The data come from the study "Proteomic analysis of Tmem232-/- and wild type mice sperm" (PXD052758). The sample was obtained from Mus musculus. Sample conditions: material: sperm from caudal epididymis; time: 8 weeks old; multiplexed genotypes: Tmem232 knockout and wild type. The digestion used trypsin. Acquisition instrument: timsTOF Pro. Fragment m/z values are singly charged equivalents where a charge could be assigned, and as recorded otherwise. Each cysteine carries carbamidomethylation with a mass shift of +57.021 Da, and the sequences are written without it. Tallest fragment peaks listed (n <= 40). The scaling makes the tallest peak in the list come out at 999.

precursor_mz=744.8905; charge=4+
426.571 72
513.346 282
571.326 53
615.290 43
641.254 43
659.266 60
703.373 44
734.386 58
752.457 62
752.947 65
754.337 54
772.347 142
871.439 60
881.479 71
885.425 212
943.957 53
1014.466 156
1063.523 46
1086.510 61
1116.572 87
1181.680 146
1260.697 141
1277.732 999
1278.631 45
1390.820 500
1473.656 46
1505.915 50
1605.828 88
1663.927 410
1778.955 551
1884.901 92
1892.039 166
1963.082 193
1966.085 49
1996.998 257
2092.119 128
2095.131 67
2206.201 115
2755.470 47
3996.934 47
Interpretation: D[Dehydrated]GSASGTTLLEALDCILPPTRPTDKPLR
Assignment confidence: doubtful
Close rivals: DGS[Dehydrated]ASGTTLLEALDCILPPTRPTDKPLR, doubtful; DGSAS[Dehydrated]GTTLLEALDCILPPTRPTDKPLR, doubtful; DGSASGT[Dehydrated]TLLEALDCILPPTRPTDKPLR, doubtful
Labelled peaks, taking the likeliest candidate:
y4 513.35
y11 1277.73
y12 1390.82
y13(2+) 752.46
y14 1663.93
y15 1778.96
y16 1892.04
y17 1963.08
y18 2092.12
y22(2+) 1260.70
b8 659.27
b9 772.35
b10 885.43
b11 1014.47
b15 1473.66
y15-17(2+) 881.48
b8-18 641.25
b9-18 754.34